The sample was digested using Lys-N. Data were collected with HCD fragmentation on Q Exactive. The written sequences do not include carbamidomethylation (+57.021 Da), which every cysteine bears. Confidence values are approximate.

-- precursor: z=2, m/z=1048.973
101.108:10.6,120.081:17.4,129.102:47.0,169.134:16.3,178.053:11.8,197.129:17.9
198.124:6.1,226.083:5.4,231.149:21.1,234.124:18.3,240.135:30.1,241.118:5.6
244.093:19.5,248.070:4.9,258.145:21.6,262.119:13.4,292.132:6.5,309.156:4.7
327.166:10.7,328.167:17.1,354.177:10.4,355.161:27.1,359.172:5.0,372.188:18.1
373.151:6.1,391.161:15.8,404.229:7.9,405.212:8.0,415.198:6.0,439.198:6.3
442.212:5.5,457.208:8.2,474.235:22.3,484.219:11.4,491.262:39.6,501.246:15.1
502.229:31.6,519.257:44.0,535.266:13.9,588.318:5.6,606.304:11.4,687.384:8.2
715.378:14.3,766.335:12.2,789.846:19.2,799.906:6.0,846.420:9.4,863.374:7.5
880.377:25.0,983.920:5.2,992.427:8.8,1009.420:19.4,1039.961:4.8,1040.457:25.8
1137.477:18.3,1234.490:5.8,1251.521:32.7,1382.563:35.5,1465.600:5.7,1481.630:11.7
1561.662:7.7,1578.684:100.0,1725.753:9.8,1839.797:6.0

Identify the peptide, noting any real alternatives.
- KENFPVMNQENCARSCL: almost certain

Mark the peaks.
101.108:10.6 [a1],120.081:17.4 [F immonium],129.102:47.0 [n/a],169.134:16.3 [PV-CO internal],178.053:11.8 [n/a],197.129:17.9 [PV internal]
198.124:6.1 [n/a],226.083:5.4 [EN-H2O internal],231.149:21.1 [n/a],234.124:18.3 [NF-CO internal],240.135:30.1 [b2-H2O],241.118:5.6 [b2-NH3]
244.093:19.5 [EN internal],248.070:4.9 [SC internal],258.145:21.6 [b2],262.119:13.4 [NF internal],292.132:6.5 [y2],309.156:4.7 [n/a]
327.166:10.7 [n/a],328.167:17.1 [PVM internal],354.177:10.4 [b3-H2O],355.161:27.1 [b3-NH3],359.172:5.0 [NFP internal],372.188:18.1 [b3]
373.151:6.1 [ENF-H2O internal],391.161:15.8 [ENF internal],404.229:7.9 [n/a],405.212:8.0 [n/a],415.198:6.0 [n/a],439.198:6.3 [n/a]
442.212:5.5 [PVMN internal],457.208:8.2 [n/a],474.235:22.3 [n/a],484.219:11.4 [n/a],491.262:39.6 [a4],501.246:15.1 [b4-H2O]
502.229:31.6 [b4-NH3],519.257:44.0 [b4],535.266:13.9 [y4],588.318:5.6 [n/a],606.304:11.4 [y5],687.384:8.2 [a6]
715.378:14.3 [b6],766.335:12.2 [y6],789.846:19.2 [y13²⁺],799.906:6.0 [n/a],846.420:9.4 [b7],863.374:7.5 [y14²⁺]
880.377:25.0 [y7],983.920:5.2 [n/a],992.427:8.8 [n/a],1009.420:19.4 [y8],1039.961:4.8 [precursor-H2O²⁺],1040.457:25.8 [precursor-NH3²⁺]
1137.477:18.3 [y9],1234.490:5.8 [y10-NH3],1251.521:32.7 [y10],1382.563:35.5 [y11],1465.600:5.7 [n/a],1481.630:11.7 [y12]
1561.662:7.7 [y13-NH3],1578.684:100.0 [y13],1725.753:9.8 [y14],1839.797:6.0 [y15]